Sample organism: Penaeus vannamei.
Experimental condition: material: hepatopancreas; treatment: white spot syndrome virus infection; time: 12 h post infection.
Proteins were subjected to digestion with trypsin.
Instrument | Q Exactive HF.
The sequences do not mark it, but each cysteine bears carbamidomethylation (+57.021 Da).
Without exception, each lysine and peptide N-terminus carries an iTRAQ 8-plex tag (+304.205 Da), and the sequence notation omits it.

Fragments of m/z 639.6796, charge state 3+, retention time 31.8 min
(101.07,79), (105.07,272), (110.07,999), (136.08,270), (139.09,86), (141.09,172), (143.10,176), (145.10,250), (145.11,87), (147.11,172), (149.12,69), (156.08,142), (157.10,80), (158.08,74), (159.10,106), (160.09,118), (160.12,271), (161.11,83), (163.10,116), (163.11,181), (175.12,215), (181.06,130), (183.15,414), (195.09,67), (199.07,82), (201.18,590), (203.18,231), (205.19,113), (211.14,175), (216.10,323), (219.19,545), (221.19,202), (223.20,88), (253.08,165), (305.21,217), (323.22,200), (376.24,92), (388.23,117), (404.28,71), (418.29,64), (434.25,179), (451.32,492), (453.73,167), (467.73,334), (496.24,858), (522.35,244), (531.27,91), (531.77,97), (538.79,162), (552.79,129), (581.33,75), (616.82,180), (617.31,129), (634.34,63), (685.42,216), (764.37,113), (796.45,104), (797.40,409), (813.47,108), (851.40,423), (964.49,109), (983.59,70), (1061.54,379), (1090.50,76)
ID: EFTDHGIQYAK [0.99]
Elemental formula: C73[13C]14H133N21[15N]2O25
Precursor mass error: -4.4 ppm
Matched intensity: 36%
Measured neutral mass: 1916.017 Da
Order not shown by the fragments: T3-D4
Ion assignments: 101.07 = imm(Q) | 110.07 = imm(H) | 136.08 = imm(Y) | 434.25 = b1 | 451.32 = y1 | 467.73 = b5++ | 496.24 = b6++ | 522.35 = y2 | 552.79 = b7++ | 581.33 = b2 | 616.82 = b8++ | 685.42 = y3 | 796.45 = y4-NH3 | 797.40 = b4 | 813.47 = y4 | 983.59 = y6